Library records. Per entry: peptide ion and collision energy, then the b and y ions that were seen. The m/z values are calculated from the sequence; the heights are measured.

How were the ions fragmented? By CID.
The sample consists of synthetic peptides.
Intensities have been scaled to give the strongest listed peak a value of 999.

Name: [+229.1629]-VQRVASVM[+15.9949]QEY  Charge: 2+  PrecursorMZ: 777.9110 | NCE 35
-----
311.12  20 = y_2
329.24  70 = b_1
392.26  10 = b_5++
435.77  20 = b_6++
439.18  20 = y_3
457.30  20 = b_2
485.31  60 = b_7++
549.77  10 = y_9++
558.82  80 = b_8++
586.22  80 = y_4
613.40  50 = b_3
622.85  120 = b_9++
685.29  30 = y_5
687.37  999 = b_10++
712.47  60 = b_4
783.50  90 = b_5
843.36  20 = y_7
870.54  80 = b_6
942.42  20 = y_8
969.60  240 = b_7
1098.52  10 = y_9
1116.64  70 = b_8
1226.58  50 = y_10
1244.70  20 = b_9
-----

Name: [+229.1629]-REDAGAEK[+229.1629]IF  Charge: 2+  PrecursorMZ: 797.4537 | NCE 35
-----
386.27  130 = b_1
479.74  10 = b_7++
515.31  60 = b_2
604.82  10 = y_9++
630.34  899 = b_3
636.43  330 = y_3
658.37  500 = b_8++
701.38  300 = b_4
714.91  549 = b_9++
758.40  50 = b_5
765.47  140 = y_4
829.44  60 = b_6
836.51  40 = y_5
893.53  100 = y_6
958.48  260 = b_7
964.57  999 = y_7
1079.59  120 = y_8
1208.64  120 = y_9
-----

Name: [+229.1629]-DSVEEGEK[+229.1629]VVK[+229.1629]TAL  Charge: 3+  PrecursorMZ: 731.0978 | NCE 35
-----
345.20  198 = b_1
432.23  88 = b_2
531.30  110 = b_3
608.92  538 = y_7++
660.34  329 = b_4
661.44  296 = y_4
666.86  252 = b_8++
673.44  143 = y_8++
701.96  999 = y_9++
716.39  603 = b_9++
760.51  241 = y_5
765.92  241 = b_10++
766.48  494 = y_10++
789.38  340 = b_5
831.00  198 = y_11++
846.40  88 = b_6
859.58  187 = y_6
880.53  187 = y_12++
924.05  560 = y_13++
944.55  44 = b_11++
975.45  219 = b_7
995.08  22 = b_12++
1216.84  11 = y_7
1332.70  22 = b_8
1431.77  22 = b_9
1530.84  22 = b_10
1531.95  22 = y_10
-----

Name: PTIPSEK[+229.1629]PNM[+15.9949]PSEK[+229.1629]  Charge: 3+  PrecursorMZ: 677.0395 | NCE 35
-----
312.19  34 = b_3
345.21  23 = y_4++
376.28  34 = y_1
491.79  91 = b_7++
505.32  23 = y_2
524.27  182 = y_7++
540.32  11 = b_8++
592.35  23 = y_3
597.34  23 = b_9++
625.32  45 = b_6
670.86  68 = b_10++
689.40  216 = y_4
702.90  91 = y_8++
767.42  23 = y_9++
810.94  34 = y_10++
827.42  272 = b_13++
836.44  23 = y_5
859.46  999 = y_11++
916.01  102 = y_12++
966.53  23 = y_13++
982.58  79 = b_7
1047.53  79 = y_7
-----

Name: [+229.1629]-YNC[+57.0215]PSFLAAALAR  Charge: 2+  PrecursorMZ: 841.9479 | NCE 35
-----
246.16  19 = y_2
343.22  106 = y_7++
359.24  86 = y_3
393.23  154 = b_1
416.76  29 = y_8++
430.28  58 = y_4
460.27  10 = y_9++
501.31  58 = y_5
507.28  163 = b_2
508.80  38 = y_10++
572.35  106 = y_6
588.81  77 = y_11++
645.83  29 = y_12++
667.31  336 = b_3
685.44  115 = y_7
764.36  135 = b_4
832.50  999 = y_8
851.39  48 = b_5
919.54  67 = y_9
998.46  221 = b_6
1016.59  624 = y_10
1111.54  115 = b_7
1176.62  211 = y_11
1182.58  115 = b_8
1253.62  106 = b_9
1290.66  384 = y_12
1324.66  163 = b_10
1437.74  115 = b_11
1508.78  163 = b_12
-----

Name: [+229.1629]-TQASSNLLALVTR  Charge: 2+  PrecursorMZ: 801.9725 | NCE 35
-----
276.17  72 = y_2
331.22  397 = b_1
375.24  120 = y_3
459.28  650 = b_2
488.32  205 = y_4
530.31  566 = b_3
559.36  349 = y_5
617.35  373 = b_4
672.44  313 = y_6
704.38  169 = b_5
785.52  205 = y_7
818.42  734 = b_6
899.57  277 = y_8
931.50  914 = b_7
986.60  493 = y_9
1044.59  626 = b_8
1073.63  999 = y_10
1115.63  806 = b_9
1144.67  891 = y_11
1228.71  469 = b_10
1272.73  794 = y_12
1327.78  241 = b_11
1428.83  265 = b_12
-----

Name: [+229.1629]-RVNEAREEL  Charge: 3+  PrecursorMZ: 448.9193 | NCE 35
-----
132.10  67 = y_1
193.64  67 = b_1++
243.17  166 = b_2++
300.19  166 = b_3++
364.72  433 = b_4++
373.69  200 = y_6++
386.27  166 = b_1
390.19  233 = y_3
400.23  233 = b_5++
430.71  999 = y_7++
478.29  100 = b_6++
485.34  67 = b_2
546.29  133 = y_4
599.38  966 = b_3
607.33  500 = b_8++
617.33  466 = y_5
728.43  33 = b_4
746.37  100 = y_6
-----

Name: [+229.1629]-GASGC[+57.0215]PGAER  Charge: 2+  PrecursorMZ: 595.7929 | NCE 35
-----
175.12  270 = y_1
287.19  180 = b_1
304.16  160 = y_2
345.16  30 = y_6++
358.23  280 = b_2
373.67  20 = y_7++
417.18  160 = y_8++
432.22  40 = y_4
445.26  160 = b_3
452.70  40 = y_9++
502.28  200 = b_4
529.27  509 = y_5
662.31  999 = b_5
689.30  50 = y_6
746.33  130 = y_7
759.37  80 = b_6
816.39  290 = b_7
833.36  220 = y_8
887.42  569 = b_8
904.39  170 = y_9
1016.47  889 = b_9
-----

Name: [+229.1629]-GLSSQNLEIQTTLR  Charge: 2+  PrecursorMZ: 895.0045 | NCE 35
-----
287.19  120 = b_1
288.20  30 = y_2
389.25  30 = y_3
400.28  230 = b_2
487.31  180 = b_3
490.30  90 = y_4
574.34  130 = b_4
618.36  180 = y_5
702.40  240 = b_5
731.44  649 = y_6
816.44  450 = b_6
860.48  240 = y_7
929.53  320 = b_7
973.57  200 = y_8
1058.57  999 = b_8
1087.61  270 = y_9
1171.65  440 = b_9
1215.67  130 = y_10
1299.71  200 = b_10
1302.70  260 = y_11
1389.73  380 = y_12
1400.76  80 = b_11
1501.81  40 = b_12
1502.82  120 = y_13
1614.89  110 = b_13
-----

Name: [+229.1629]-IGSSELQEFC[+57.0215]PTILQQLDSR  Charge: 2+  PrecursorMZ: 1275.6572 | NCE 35
-----
377.18  30 = y_3
400.28  40 = b_2
487.31  90 = b_3
490.26  30 = y_4
574.34  110 = b_4
618.32  100 = y_5
703.38  519 = b_5
746.38  160 = y_6
816.47  320 = b_6
859.46  509 = y_7
944.53  480 = b_7
972.55  130 = y_8
1073.59  769 = y_9
1170.65  999 = y_10
1220.64  579 = b_9
1330.68  629 = y_11
1380.67  669 = b_10
1477.75  639 = y_12
1578.77  140 = b_12
1606.79  410 = y_13
1691.85  300 = b_13
1734.85  260 = y_14
1804.94  240 = b_14
1847.93  300 = y_15
1932.99  100 = b_15
1976.97  80 = y_16
-----

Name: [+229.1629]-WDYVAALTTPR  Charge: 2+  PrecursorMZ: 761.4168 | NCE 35
-----
272.17  50 = y_2
329.70  10 = y_6++
373.22  30 = y_3
416.25  140 = b_1
474.27  50 = y_4
531.28  839 = b_2
587.35  60 = y_5
658.39  130 = y_6
694.34  250 = b_3
729.43  300 = y_7
793.41  260 = b_4
828.49  190 = y_8
864.45  280 = b_5
935.48  360 = b_6
991.56  999 = y_9
1048.57  220 = b_7
1106.58  400 = y_10
1149.61  60 = b_8
1250.66  40 = b_9
1347.71  30 = b_10
-----

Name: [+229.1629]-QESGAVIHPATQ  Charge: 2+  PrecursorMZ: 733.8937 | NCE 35
-----
248.12  80 = y_2
358.23  20 = b_1
416.21  450 = y_4
487.27  60 = b_2
526.29  380 = b_8++
553.27  90 = y_5
574.30  80 = b_3
610.34  410 = b_10++
631.32  10 = b_4
660.86  360 = b_11++
666.36  40 = y_6
702.36  140 = b_5
765.43  10 = y_7
801.43  290 = b_6
914.51  689 = b_7
980.52  30 = y_10
1051.57  999 = b_8
1109.56  20 = y_11
-----

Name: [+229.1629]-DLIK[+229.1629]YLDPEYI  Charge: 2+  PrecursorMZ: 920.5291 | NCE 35
-----
345.20  20 = b_1
458.28  10 = b_2
521.26  30 = y_4
546.35  30 = b_5++
571.37  20 = b_3
602.89  30 = b_6++
660.40  999 = b_7++
749.37  10 = y_6
773.45  120 = b_9++
854.98  100 = b_10++
928.62  10 = b_4
1091.69  20 = b_5
1204.77  30 = b_6
1269.69  10 = y_8
1319.80  140 = b_7
1495.86  10 = y_10
-----